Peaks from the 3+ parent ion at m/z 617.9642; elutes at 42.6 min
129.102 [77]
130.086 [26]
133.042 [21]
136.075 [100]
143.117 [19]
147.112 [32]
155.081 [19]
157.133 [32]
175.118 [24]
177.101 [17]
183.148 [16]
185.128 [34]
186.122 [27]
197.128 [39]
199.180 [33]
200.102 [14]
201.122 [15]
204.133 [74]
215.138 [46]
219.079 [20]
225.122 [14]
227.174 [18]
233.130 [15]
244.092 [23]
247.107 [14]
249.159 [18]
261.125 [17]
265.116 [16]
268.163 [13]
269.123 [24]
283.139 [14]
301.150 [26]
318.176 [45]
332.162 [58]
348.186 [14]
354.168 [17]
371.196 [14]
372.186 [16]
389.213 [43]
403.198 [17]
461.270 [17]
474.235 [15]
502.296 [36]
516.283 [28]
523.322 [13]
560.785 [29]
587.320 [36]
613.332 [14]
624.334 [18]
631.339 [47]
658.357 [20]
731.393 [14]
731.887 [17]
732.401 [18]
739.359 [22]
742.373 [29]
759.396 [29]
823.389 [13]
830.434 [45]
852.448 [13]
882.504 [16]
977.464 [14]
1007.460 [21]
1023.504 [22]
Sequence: LAM(ox)LAAAGC(cam)M(ox)AQELANGK
How sure: 99%
Not ruled out: none
Theoretical neutral mass: 1850.8689 Da
Mass error: +1.0 ppm
Explained intensity: 56%
Backbone bonds with an ion: 14 of 17
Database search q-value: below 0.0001
From protein: Protein fucoxanthin chlorophyll a/c protein (Lhcx2, B7FR60)
Protein positions: 178-195
Residues whose order the peaks leave open: L1-A2, L4-A5, G8-C9
Ions assigned: {"y1-H2O": 129.10, "y2": 204.13, "b3": 332.16, "y6": 631.34, "y3": 318.18, "y8": 830.43, "y4": 389.21, "y5": 502.30, "b6": 587.32, "b2": 185.13, "y1": 147.11, "a2": 157.13, "y7-NH3": 742.37, "y7": 759.40, "b5": 516.28, "y2-H2O": 186.12, "y1-NH3": 130.09, "y3-NH3": 301.15, "immonium C(cam)": 133.04, "internal AM(ox)": 219.08, "b7": 658.36, "internal AM(ox)LA": 403.20, "internal M(ox)L": 261.13, "y4-NH3": 372.19, "internal M(ox)L-CO": 233.13, "y6-H2O": 613.33, "y7-H2O 2+": 371.20, "y9": 977.46, "internal AQ": 200.10, "b3-CH4SO": 268.16, "b6-CH4SO": 523.32}

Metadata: Taxonomy: Phaeodactylum tricornutum. Conditions of this sample: material: cells. The proteins underwent trypsin digestion. The instrument was Q Exactive Plus.